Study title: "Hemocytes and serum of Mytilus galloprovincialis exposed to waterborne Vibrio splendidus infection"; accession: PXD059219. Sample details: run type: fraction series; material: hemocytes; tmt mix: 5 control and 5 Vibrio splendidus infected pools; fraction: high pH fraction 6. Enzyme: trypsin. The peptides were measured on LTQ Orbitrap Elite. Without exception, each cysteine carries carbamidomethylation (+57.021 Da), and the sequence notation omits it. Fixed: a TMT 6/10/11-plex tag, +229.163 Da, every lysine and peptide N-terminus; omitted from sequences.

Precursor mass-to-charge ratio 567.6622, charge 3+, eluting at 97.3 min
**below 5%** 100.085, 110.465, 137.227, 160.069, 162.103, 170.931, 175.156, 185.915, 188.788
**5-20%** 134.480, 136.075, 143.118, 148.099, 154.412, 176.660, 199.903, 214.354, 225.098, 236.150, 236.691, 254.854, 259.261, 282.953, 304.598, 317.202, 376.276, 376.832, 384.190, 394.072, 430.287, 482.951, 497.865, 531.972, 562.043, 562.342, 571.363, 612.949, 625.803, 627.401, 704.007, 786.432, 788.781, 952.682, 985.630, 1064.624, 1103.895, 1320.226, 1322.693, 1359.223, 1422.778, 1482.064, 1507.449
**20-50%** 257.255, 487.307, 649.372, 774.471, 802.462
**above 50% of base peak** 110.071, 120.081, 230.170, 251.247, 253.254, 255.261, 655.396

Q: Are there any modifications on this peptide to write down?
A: Modifications to report: none.

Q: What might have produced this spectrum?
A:
#1 SLGPAFLHSGEK (confidence 0.99)

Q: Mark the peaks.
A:
mz,ion
376.276,y1
562.342,y3
649.372,y4
786.432,y5
317.202,b1
430.287,b2
487.307,b3
655.396,b5
802.462,b6
627.401,a5
774.471,a6
110.071,Imm-H
120.081,Imm-F
230.170,intact tag